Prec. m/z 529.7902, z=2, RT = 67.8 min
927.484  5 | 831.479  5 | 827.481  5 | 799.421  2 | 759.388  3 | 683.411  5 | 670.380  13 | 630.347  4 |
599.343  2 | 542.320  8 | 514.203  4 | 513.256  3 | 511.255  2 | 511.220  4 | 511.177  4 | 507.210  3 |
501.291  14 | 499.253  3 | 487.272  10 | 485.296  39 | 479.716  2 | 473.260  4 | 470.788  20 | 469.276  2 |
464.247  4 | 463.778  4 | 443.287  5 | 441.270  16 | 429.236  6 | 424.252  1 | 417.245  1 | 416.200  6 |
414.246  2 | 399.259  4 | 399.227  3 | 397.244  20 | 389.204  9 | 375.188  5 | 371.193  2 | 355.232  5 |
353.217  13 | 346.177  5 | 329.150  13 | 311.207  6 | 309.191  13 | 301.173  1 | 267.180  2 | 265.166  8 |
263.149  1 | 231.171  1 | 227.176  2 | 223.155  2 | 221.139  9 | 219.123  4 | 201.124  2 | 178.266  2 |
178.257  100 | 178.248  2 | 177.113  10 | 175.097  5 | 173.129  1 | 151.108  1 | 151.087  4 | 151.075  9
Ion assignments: a2 at 173.129; b2 at 201.124; y3-H2O at 371.193; y3 at 389.204; b4 at 429.236; y4-H2O at 499.253; b5 at 542.320; y5 at 630.347; b6 at 670.380; y6 at 759.388; b7 at 799.421; b8 at 927.484
Peptide candidates:
1) SLVELQEQL	very likely
Bonds covered: 7 of 8 | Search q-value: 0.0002 | Protein: Dysbindin (DTNBP1, Q96EV8) | Organism: Homo sapiens | Neutral mass: 1057.566 Da | Order taken from the database: S1-L2

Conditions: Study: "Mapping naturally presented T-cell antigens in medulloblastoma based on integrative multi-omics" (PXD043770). The biological material was derived from Homo sapiens. Sample conditions: material: brain tumor tissue; clinical group: medulloblastoma; extract: HLA class I immunoprecipitation (W6/32). Take into account that no protease digestion was applied to these peptides. Fragment spectra were generated by CID and measured on Orbitrap Fusion Lumos.